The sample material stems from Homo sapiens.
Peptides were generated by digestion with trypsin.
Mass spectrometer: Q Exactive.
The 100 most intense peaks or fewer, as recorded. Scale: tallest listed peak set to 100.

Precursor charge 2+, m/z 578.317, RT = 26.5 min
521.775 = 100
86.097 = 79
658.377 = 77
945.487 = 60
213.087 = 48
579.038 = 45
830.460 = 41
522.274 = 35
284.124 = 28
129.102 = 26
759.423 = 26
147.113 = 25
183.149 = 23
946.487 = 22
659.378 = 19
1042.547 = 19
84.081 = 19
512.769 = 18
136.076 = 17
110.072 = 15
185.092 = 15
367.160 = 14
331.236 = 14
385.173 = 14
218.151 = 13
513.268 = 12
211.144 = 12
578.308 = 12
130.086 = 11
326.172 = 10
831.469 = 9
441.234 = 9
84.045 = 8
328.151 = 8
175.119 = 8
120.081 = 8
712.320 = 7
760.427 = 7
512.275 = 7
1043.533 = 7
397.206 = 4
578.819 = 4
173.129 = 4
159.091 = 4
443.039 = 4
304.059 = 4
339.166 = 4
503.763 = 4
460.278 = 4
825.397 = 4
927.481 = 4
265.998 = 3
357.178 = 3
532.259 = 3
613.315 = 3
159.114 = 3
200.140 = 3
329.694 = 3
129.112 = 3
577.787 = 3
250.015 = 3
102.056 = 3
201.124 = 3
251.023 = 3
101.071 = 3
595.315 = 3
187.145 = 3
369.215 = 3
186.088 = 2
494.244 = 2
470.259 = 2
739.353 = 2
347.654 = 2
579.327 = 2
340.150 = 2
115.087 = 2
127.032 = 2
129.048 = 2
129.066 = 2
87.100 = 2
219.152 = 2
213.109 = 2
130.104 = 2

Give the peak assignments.
| m/z | ion |
|---|---|
| 147.113 | y1 |
| 218.151 | y2 |
| 331.236 | y3 |
| 460.278 | y4 |
| 658.377 | y6 |
| 329.694 | y6 2+ |
| 759.423 | y7 |
| 830.460 | y8 |
| 945.487 | y9 |
| 1042.547 | y10 |
| 521.775 | y10 2+ |
| 211.144 | b2 |
| 326.172 | b3 |
| 397.206 | b4 |
| 595.315 | b6 |
| 825.397 | b8 |
| 129.102 | y1-H2O |
| 130.086 | y1-NH3 |
| 200.140 | y2-H2O |
| 201.124 | y2-NH3 |
| 927.481 | y9-H2O |
| 512.769 | y10-H2O 2+ |
| 183.149 | a2 |
| 369.215 | a4 |
| 185.092 | int(PD-CO) |
| 213.087 | int(PD) |
| 284.124 | int(PDA) |
| 328.151 | int(PTE) |
| 385.173 | int(PDAT) |
| 441.234 | int(PTEL) |
| 512.275 | int(PTELA) |
| 84.045 | imm(E-H2O) |
| 84.081 | imm(K-NH3) |
| 86.097 | imm(L/I) |
| 102.056 | imm(E) |
| 87.100 | imm(L/I) isotope |
| 130.104 | y1-H2O isotope |
| 219.152 | y2 isotope |
| 513.268 | y10-H2O 2+ isotope |
| 522.274 | y10 2+ isotope |
| 659.378 | y6 isotope |
| 760.427 | y7 isotope |
| 831.469 | y8 isotope |
| 946.487 | y9 isotope |

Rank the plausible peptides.
  LPDATPTELAK	confident